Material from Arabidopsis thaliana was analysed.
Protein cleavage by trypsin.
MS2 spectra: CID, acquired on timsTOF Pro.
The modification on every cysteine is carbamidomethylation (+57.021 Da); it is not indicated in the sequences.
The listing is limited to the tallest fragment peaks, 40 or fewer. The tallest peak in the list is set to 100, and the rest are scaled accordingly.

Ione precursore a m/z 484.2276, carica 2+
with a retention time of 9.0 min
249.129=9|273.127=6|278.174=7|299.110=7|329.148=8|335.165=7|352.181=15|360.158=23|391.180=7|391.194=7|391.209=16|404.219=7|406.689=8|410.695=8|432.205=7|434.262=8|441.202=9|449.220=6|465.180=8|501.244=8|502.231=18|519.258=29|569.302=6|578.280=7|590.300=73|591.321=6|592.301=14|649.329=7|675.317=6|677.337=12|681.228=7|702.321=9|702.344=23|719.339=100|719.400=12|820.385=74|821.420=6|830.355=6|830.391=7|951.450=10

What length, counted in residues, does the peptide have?
It contains 8 residues.

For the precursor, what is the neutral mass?
Neutral mass: 966.441 Da; formula: (m/z − 1.00728) × 2.

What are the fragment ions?
y3 = 391.194; y4 = 519.258; y5 = 590.300; y6 = 719.339; y7 = 820.385; y7²⁺ = 410.695; b2 = 249.129; y4-H2O = 501.244; y4-NH3 = 502.231; y6-NH3 = 702.321; b3-H2O = 360.158; EAQ internal = 329.148

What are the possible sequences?
FTEAQTDR
Match confidence: 99%

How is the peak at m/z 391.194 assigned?
That peak, m/z 391.194, is y3: the last 3 residues (TDR), charge 1+.